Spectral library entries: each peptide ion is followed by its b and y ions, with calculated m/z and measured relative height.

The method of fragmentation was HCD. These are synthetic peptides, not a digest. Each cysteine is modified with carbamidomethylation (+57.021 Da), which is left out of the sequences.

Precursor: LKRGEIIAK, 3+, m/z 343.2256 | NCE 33
147.113|0.72 y1;218.150|0.60 y2;242.186|0.02 b2;
292.679|0.11 b5²⁺;331.234|0.12 y3;349.221|0.14 b6²⁺;
393.745|0.10 y7²⁺;398.287|0.02 b3;405.763|0.02 b7²⁺;
444.318|0.02 y4;455.309|0.03 b4;457.793|0.37 y8²⁺;
584.352|1.00 b5;630.382|0.03 y6;697.436|0.64 b6;
786.483|0.06 y7;810.520|0.03 b7

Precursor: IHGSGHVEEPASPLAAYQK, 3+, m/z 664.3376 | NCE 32
147.113|0.14 y1;251.150|0.80 b2;275.171|0.16 y2;
295.146|0.40 b6²⁺;308.172|0.04 b3;344.680|0.19 b7²⁺;
395.204|0.11 b4;395.727|0.29 y7²⁺;409.201|0.52 b8²⁺;
438.235|0.29 y3;439.243|0.13 y8²⁺;452.225|0.07 b5;
473.723|0.65 b9²⁺;509.272|0.29 y4;522.249|0.31 b10²⁺;
523.287|0.35 y10²⁺;557.767|0.13 b11²⁺;580.309|0.41 y5;
589.284|0.58 b6;601.283|0.16 b12²⁺;649.810|0.10 b13²⁺;
652.330|0.02 y12²⁺;688.353|0.19 b7;693.393|0.15 y6;
706.352|0.10 b14²⁺;741.870|0.12 b15²⁺;770.394|0.03 y14²⁺;
777.389|0.07 b16²⁺;790.446|1.00 y7;798.904|0.02 y15²⁺;
817.395|0.21 b8;858.921|0.03 b17²⁺;870.931|0.28 y17²⁺;
877.478|0.59 y8;939.461|0.05 y18²⁺;946.438|0.44 b9;
948.515|0.25 y9;1043.490|0.02 b10;1045.568|0.91 y10;
1114.528|0.07 b11;1174.610|0.17 y11;1201.560|0.10 b12;
1303.653|0.21 y12;1402.721|0.06 y13

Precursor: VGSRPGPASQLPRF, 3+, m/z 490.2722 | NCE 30
157.097|0.04 b2;166.086|0.05 y1;210.124|0.03 y3²⁺;
322.187|0.03 y2;326.182|0.03 b7²⁺;361.701|0.07 b8²⁺;
400.230|0.03 b4;405.217|0.04 b9²⁺;419.240|0.31 y3;
469.246|0.05 b10²⁺;525.788|0.01 b11²⁺;532.324|0.19 y4;
535.293|0.02 y10²⁺;554.305|0.11 b6;656.860|0.18 y12²⁺;
660.383|0.09 y5;685.370|1.00 y13²⁺;722.394|0.09 b8;
747.415|0.12 y6;809.426|0.04 b9;818.452|0.05 y7;
937.485|0.07 b10;1069.579|0.02 y10

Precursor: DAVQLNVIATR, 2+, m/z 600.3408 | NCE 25
175.119|0.06 y1;187.071|0.45 b2;276.167|0.13 y2;
286.140|0.46 b3;347.204|0.34 y3;414.198|0.20 b4;
457.775|0.19 y8²⁺;460.288|0.46 y4;507.309|0.28 y9²⁺;
527.282|0.17 b5;559.356|0.17 y5;641.325|0.04 b6;
673.399|0.78 y6;740.394|0.12 b7;786.483|0.93 y7;
853.478|0.06 b8;914.542|1.00 y8;1013.610|0.09 y9

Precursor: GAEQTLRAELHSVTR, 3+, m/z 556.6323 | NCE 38
129.066|0.51 b2;175.119|0.74 y1;258.108|0.15 b3;
276.167|0.07 y2;300.167|0.35 y5²⁺;356.709|0.07 y6²⁺;
375.235|0.19 y3;378.704|0.03 b7²⁺;456.749|0.04 y8²⁺;
462.267|1.00 y4;534.799|0.11 y9²⁺;591.341|0.19 y10²⁺;
599.326|0.43 y5;641.865|0.53 y11²⁺;705.894|0.63 y12²⁺;
712.410|0.19 y6;756.400|0.04 b7;770.416|0.49 y13²⁺;
805.934|0.05 y14²⁺;827.437|0.04 b8;841.453|0.05 y7;
912.490|0.13 y8;956.480|0.26 b9;1069.564|0.14 b10